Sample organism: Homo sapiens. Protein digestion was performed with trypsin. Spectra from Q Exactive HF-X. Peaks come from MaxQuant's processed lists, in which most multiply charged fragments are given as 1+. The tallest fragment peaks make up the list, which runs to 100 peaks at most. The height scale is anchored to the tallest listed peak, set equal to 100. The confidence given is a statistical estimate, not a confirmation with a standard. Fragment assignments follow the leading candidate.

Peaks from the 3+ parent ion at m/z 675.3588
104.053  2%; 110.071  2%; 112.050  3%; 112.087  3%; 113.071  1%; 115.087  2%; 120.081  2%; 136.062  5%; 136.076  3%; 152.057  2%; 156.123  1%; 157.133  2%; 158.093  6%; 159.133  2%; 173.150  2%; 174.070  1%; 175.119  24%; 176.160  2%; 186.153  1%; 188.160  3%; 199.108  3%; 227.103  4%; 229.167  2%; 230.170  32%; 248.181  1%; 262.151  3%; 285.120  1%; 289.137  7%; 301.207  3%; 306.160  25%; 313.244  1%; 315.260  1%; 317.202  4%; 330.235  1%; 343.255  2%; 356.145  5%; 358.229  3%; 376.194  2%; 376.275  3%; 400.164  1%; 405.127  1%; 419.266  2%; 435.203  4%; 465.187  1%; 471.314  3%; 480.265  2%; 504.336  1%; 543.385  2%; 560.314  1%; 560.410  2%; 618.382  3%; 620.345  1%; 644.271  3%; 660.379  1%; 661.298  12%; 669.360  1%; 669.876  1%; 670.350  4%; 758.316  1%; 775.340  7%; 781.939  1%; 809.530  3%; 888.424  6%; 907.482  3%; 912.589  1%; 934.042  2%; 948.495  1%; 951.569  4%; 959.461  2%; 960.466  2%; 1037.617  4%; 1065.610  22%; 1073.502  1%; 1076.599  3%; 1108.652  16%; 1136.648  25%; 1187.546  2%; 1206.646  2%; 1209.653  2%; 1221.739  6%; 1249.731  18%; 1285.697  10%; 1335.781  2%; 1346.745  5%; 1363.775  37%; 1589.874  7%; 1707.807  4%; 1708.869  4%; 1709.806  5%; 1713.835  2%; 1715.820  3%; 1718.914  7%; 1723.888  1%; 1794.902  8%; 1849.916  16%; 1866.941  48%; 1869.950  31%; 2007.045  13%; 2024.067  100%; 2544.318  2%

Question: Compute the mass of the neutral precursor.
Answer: A neutral mass of 2023.055 Da follows from (m/z − 1.00728) × 3.

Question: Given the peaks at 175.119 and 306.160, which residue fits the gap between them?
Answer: The gap is 131.041, which matches methionine (M), residue mass 131.040.

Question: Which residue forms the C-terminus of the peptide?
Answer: Arginine, written R.

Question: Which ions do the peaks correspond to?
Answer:
104.053 imm M
112.087 imm R-NH3
136.076 imm Y
158.093 y1-NH3
175.119 y1
230.170 cleaved tag
306.160 y2
317.202 b1
356.145 internal PEE
419.266 b3++
435.203 y3
480.265 b2
560.314 b6-NH3++
644.271 y5-NH3
661.298 y5
669.360 prec-H2O+++
758.316 y6-NH3
775.340 y6
809.530 a3
888.424 y7
951.569 b4
959.461 y8
1037.617 a5
1065.610 b5
1073.502 y9
1108.652 a6
1136.648 b6
1187.546 y10
1221.739 a7
1249.731 b7
1335.781 a8
1346.745 b8-NH3
1363.775 b8
1589.874 b10
1718.914 b11
2024.067 prec

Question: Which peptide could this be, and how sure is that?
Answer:
#1 [+229.1629]-SYK[+229.1629]NNALNPEEMR: high, 99%

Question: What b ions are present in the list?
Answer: b1, b2, b3, b4, b5, b6, b7, b8, b10 and b11.

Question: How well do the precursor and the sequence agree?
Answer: Theory gives m/z 675.3594; the error is then -0.8 ppm.

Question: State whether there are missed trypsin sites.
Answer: 1, located after K3.

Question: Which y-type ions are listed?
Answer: y1, y2, y3, y5, y6, y7, y8, y9 and y10.